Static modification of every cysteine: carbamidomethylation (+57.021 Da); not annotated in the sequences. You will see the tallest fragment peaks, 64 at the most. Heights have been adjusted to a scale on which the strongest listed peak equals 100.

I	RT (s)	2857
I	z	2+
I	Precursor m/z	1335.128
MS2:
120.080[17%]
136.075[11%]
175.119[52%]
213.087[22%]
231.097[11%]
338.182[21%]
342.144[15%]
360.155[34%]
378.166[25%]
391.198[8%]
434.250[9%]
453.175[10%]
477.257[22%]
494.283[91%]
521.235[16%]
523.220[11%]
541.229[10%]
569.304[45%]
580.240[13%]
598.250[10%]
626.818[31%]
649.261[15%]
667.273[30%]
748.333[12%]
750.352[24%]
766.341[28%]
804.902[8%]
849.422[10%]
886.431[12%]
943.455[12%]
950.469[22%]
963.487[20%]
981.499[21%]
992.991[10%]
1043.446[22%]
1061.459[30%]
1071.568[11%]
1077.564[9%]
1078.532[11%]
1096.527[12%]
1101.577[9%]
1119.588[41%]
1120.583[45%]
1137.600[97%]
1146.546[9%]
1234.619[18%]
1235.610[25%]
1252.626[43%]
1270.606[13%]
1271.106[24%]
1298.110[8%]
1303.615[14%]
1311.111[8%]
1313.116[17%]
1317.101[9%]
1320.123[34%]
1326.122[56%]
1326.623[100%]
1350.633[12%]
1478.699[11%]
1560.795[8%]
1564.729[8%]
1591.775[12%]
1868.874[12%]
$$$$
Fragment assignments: 175.119 [y1 +R], 494.283 [y3 +YR], 1137.600 [y10], 1252.626 [y11 +D], 626.818 [y11++], 804.902 [y14++ +LQD], 886.431 [y15++ +Y], 943.455 [y16++ +N], 992.991 [y17++ +V], 1146.546 [y20++ +YGS], 1270.606 [y22++ +TF], 231.097 [b2 +[Acetyl]-ST], 378.166 [b3 +F], 541.229 [b4 +Y], 598.250 [b5 +G], 1061.459 [b9], 477.257 [y3-NH3], 750.352 [y6-NH3], 849.422 [y7-NH3], 950.469 [y8-NH3], 1119.588 [y10-H2O], 1120.583 [y10-NH3], 1234.619 [y11-H2O], 1235.610 [y11-NH3], 1350.633 [y12-NH3], 1478.699 [y13-NH3], 1591.775 [y14-NH3], 1868.874 [y16-NH3], 213.087 [b2-H2O], 360.155 [b3-H2O], 523.220 [b4-H2O], 580.240 [b5-H2O], 667.273 [b6-H2O], 766.341 [b7-H2O], 1043.446 [b9-H2O], 1326.122 [precursor-H2O++], 1326.623 [precursor-NH3++], 391.198 [NYL internal], 120.080 [immonium F], 136.075 [immonium Y], 1271.106 [y22++ M+1]
Sequences that fit:
1. [Acetyl]-STFYGSVNYLQDDGITVASDYRR: medium, 70%
2. another sequence or form: very low, 30%

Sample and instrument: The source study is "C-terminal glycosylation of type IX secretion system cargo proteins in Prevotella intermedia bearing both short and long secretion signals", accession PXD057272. Sample from Prevotella intermedia ATCC 25611 = DSM 20706. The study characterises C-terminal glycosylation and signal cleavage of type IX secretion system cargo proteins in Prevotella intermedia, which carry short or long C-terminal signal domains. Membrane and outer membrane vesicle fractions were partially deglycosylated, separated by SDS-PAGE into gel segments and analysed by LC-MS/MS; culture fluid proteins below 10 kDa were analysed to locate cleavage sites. Enzyme used for proteolysis: trypsin. Acquisition was done on Orbitrap Fusion Lumos.